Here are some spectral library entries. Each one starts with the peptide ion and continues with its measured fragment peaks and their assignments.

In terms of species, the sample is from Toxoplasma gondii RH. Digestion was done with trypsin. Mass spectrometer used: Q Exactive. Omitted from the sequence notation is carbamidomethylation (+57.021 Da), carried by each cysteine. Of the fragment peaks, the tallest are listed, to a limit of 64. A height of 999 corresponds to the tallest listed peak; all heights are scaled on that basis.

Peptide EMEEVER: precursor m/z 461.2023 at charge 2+
(792.352 71) y6
(789.393 84)
(788.389 30)
(783.404 65)
(775.357 25)
(772.368 104)
(771.355 45)
(747.363 26)
(694.284 30)
(678.360 48)
(661.317 999) y5
(660.333 146)
(652.362 107)
(643.304 353) y5-H2O
(625.296 154)
(553.309 61)
(532.273 569) y4
(531.289 52)
(514.261 158) y4-H2O
(501.164 49) b4-H2O
(443.199 30)
(403.229 509) y3
(402.245 46)
(386.194 99)
(372.121 110) b3-H2O
(368.190 26)
(340.150 30)
(318.677 24)
(304.161 477) y2
(287.134 30) y2-NH3
(286.151 60) y2-H2O
(269.104 124)
(261.089 63) b2
(260.104 53)
(259.092 201) EE internal
(248.160 75)
(243.079 273) b2-H2O
(241.081 196) EE-H2O internal
(233.095 309) a2
(230.149 24)
(229.119 49) EV internal
(215.138 24)
(215.084 278)
(213.087 26)
(202.118 25)
(201.123 29) EV-CO internal
(195.076 51)
(193.109 128)
(185.092 271)
(175.119 443) y1
(167.081 980)
(158.092 22) y1-NH3
(149.074 105)
(147.112 145)
(138.066 22)
(136.075 30)
(130.086 94)
(130.050 22)
(129.102 170)
(116.070 24)
(110.071 369)
(106.049 48)
(104.053 349) Imm-M
(102.055 405) a1
Assignment confidence: very high